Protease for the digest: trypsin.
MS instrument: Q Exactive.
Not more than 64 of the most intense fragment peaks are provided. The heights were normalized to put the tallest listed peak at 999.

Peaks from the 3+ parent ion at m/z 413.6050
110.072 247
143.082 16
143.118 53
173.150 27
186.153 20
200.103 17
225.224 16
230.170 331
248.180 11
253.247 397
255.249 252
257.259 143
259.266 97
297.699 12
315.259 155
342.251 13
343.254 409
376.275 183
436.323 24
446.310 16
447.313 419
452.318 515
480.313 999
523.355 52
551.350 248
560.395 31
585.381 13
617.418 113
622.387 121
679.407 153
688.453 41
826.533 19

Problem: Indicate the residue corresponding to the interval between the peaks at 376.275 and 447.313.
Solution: Difference 71.038, in line with alanine (A) (residue mass 71.037).

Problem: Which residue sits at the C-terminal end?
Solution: The residue is lysine (K).

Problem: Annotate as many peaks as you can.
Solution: {"b2": 480.313, "a2": 452.318, "y2": 447.313, "b1": 343.254, "whole tag": 230.170, "b3": 551.350, "H immonium": 110.072, "y1": 376.275, "a1": 315.259, "b5": 679.407, "b4": 622.387, "y4": 617.418, "a3": 523.355, "y5": 688.453, "y3": 560.395, "internal-AAG": 200.103, "internal-AA": 143.082}

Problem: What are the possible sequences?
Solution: (tmt)-IHAAGIAK(tmt) (99%)

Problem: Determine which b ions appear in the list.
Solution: b1, b2, b3, b4 and b5.

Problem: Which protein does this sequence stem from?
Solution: 26S proteasome regulatory subunit S10B B (KIW84_050146, A0A9D4WIM2, Pisum sativum), residues 323 to 330 (other genes whose proteins hold it: 1).